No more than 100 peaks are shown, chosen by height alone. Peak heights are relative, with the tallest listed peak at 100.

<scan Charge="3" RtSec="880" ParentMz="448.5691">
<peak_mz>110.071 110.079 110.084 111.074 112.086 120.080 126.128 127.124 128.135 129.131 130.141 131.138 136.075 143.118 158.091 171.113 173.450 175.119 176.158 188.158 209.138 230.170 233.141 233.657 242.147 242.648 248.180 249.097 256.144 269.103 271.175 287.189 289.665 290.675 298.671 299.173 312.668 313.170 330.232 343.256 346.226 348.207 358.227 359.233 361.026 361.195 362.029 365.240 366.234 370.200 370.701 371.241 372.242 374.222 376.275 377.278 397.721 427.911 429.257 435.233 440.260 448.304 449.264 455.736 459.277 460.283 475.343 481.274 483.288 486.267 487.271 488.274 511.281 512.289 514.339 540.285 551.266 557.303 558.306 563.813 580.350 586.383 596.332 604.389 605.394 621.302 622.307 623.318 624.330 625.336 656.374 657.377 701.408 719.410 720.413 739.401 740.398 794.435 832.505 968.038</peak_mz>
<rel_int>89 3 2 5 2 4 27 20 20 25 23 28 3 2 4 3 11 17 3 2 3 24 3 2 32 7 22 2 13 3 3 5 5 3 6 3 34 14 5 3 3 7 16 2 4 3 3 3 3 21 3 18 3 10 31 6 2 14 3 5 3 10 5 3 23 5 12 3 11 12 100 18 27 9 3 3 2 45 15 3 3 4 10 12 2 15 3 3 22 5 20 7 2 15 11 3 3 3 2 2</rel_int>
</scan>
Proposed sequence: [TMT6plex]-GAEHVADM[Oxidation]LR [very high, 99%]
Chemical formula: C53[13C]4H95N16[15N]O18S
Theoretical neutral mass: 1342.6866 Da
Precursor mass error: -0.9 ppm
Explained intensity: 63%
Measured neutral mass: 1342.685 Da
Order taken from the database: M8-L9
Peaks accounted for: 110.071 imm. H, 111.074 imm. H M+1, 112.086 imm. R-NH3, 126.128 reporter ion, 127.124 reporter ion, 128.135 reporter ion, 129.131 reporter ion, 130.141 reporter ion, 131.138 reporter ion, 158.091 y1-NH3, 175.119 y1, 230.170 tag ion, 271.175 y2-NH3, 287.189 b1, 312.668 b4²⁺, 313.170 b4²⁺ M+1, 330.232 a2, 358.227 b2, 359.233 b2 M+1, 371.241 y3-CH4SO, 372.242 y3-CH4SO M+1, 397.721 b6²⁺, 435.233 y3, 459.277 a3, 460.283 a3 M+1, 486.267 y4-CH4SO, 487.271 b3, 488.274 b3 M+1, 557.303 y5-CH4SO, 558.306 y5-CH4SO M+1, 596.332 a4, 621.302 y5, 622.307 y5 M+1, 624.330 b4, 625.336 b4 M+1, 656.374 y6-CH4SO, 657.377 y6-CH4SO M+1, 794.435 b6

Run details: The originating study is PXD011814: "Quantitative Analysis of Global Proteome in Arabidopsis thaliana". Sampled organism(s): Arabidopsis thaliana. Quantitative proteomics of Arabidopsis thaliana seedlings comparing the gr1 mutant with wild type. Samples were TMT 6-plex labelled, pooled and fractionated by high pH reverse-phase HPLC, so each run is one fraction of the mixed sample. Conditions of this sample: material: seedling. Cleavage enzyme: trypsin. Data were collected with HCD fragmentation on Q Exactive.